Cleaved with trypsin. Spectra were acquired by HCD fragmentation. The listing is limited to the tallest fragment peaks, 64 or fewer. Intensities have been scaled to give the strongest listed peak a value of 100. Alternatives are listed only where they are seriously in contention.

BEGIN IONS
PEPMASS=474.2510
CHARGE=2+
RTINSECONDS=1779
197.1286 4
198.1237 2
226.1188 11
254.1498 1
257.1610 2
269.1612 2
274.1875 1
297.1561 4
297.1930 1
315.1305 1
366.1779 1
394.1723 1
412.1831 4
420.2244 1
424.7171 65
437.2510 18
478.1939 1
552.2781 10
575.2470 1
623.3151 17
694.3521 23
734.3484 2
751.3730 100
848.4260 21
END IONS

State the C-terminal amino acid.
R = arginine.

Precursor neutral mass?
946.487 Da, i.e. (m/z − 1.00728) × 2.

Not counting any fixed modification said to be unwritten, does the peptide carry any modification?
None.

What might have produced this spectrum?
VPGAADYVR
Confidence: firm
Not ruled out: none close

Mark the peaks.
274.1875 y2, 437.2510 y3, 552.2781 y4, 623.3151 y5, 694.3521 y6, 751.3730 y7, 848.4260 y8, 424.7171 y8^2, 197.1286 b2, 254.1498 b3, 257.1610 y2-17, 420.2244 y3-17, 734.3484 y7-17, 226.1188 int. PGA, 297.1561 int. PGAA, 315.1305 int. GAAD, 412.1831 int. PGAAD, 575.2470 int. PGAADY